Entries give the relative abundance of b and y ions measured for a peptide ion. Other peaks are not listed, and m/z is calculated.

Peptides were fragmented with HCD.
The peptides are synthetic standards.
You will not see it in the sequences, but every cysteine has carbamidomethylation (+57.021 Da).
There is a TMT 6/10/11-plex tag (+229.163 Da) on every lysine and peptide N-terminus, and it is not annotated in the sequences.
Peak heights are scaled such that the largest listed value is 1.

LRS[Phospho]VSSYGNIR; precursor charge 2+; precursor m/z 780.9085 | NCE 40
175.119,1.000 y1
288.203,0.250 y2
343.254,0.250 b1
402.246,0.050 y3
459.267,0.070 y4
499.355,0.200 b2
622.331,0.070 y5
709.363,0.130 y6
796.395,0.150 y7
895.463,0.210 y8

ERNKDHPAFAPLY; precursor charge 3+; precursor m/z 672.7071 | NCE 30
182.081,0.120 y1
295.165,0.109 y2
359.213,0.022 b1
392.218,0.348 y3
463.255,0.054 y4
493.811,0.011 b4²⁺
515.314,0.022 b2
515.753,0.163 y9²⁺
551.324,1.000 b5²⁺
619.854,0.348 b6²⁺
629.357,0.478 b3
668.380,0.206 b7²⁺
703.899,0.206 b8²⁺
777.433,0.413 b9²⁺
812.952,0.805 b10²⁺
861.478,0.043 b11²⁺
915.472,0.054 y8
918.020,0.076 b12²⁺
1101.642,0.076 b5
1238.701,0.011 b6

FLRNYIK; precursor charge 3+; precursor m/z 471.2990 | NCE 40
323.716,0.190 b3²⁺
376.276,1.000 y1
377.239,0.500 b1
380.737,0.130 b4²⁺
461.787,0.040 y5²⁺
489.360,0.410 y2
490.323,0.290 b2
518.329,0.060 y6²⁺
518.811,0.040 b6²⁺
646.424,0.030 b3
652.423,0.140 y3
760.467,0.020 b4
766.466,0.150 y4
923.530,0.030 b5

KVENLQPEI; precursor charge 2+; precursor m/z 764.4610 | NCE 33
261.145,0.040 y2
358.197,0.520 y3
465.295,0.140 b4²⁺
486.256,0.010 y4
521.837,0.260 b5²⁺
585.866,1.000 b6²⁺
587.428,0.040 b1
634.392,0.020 b7²⁺
686.497,0.020 b2
698.914,0.120 b8²⁺
815.539,0.020 b3
929.582,0.050 b4
1042.666,0.080 b5
1170.725,0.210 b6

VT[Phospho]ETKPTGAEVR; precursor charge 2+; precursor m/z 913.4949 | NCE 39
175.119,0.560 y1
274.187,1.000 y2
329.239,0.530 b1
403.230,0.040 y3
531.289,0.130 y5
543.827,0.050 y8²⁺
594.351,0.160 y9²⁺
658.872,0.140 y10²⁺
729.389,0.580 y7
1086.647,0.110 y8
1187.695,0.280 y9
1316.737,0.270 y10

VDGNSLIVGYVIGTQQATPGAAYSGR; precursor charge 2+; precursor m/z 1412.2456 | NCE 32
232.140,0.080 y2
319.172,0.090 y3
329.239,0.170 b1
444.266,0.750 b2
615.330,0.210 b4
702.362,0.280 b5
778.384,0.900 y8
815.446,0.720 b6
879.432,0.240 y9
928.530,1.000 b7
950.469,0.310 y10
1027.599,0.790 b8
1078.528,0.200 y11
1084.620,0.260 b9
1206.586,0.110 y12
1247.683,0.310 b10
1346.752,0.180 b11
1364.655,0.470 y14
1459.836,0.250 b12
1477.739,0.130 y15
1576.808,0.120 y16
1796.893,0.210 y18
1895.961,0.150 y19

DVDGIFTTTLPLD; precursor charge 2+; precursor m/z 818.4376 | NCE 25
247.129,0.040 y2
344.182,1.000 y3
457.266,0.040 y4
559.292,0.060 b3
729.398,0.090 b5
876.466,0.110 b6
977.514,0.050 b7
1078.562,0.050 b8
1179.609,0.080 b9
1292.694,0.280 b10

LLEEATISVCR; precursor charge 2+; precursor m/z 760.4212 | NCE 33
175.119,0.430 y1
343.254,1.000 b1
456.338,0.380 b2
521.250,0.170 y4
585.381,0.450 b3
634.334,0.080 y5
714.424,0.350 b4
735.382,0.140 y6
785.461,0.340 b5
806.419,0.370 y7
886.508,0.410 b6
935.461,0.450 y8
999.592,0.260 b7
1064.504,0.440 y9
1086.624,0.290 b8
1177.588,0.950 y10
1345.724,0.180 b10

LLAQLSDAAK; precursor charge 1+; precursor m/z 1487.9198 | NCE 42
343.254,1.000 b1
376.276,0.240 y1
447.313,0.120 y2
456.338,0.740 b2
518.350,0.210 y3
527.375,0.570 b3
633.377,0.040 y4
655.434,0.430 b4
720.409,0.050 y5
768.518,0.070 b5
833.493,0.020 y6
855.550,0.040 b6
970.577,0.150 b7
1032.589,0.020 y8
1041.614,0.010 b8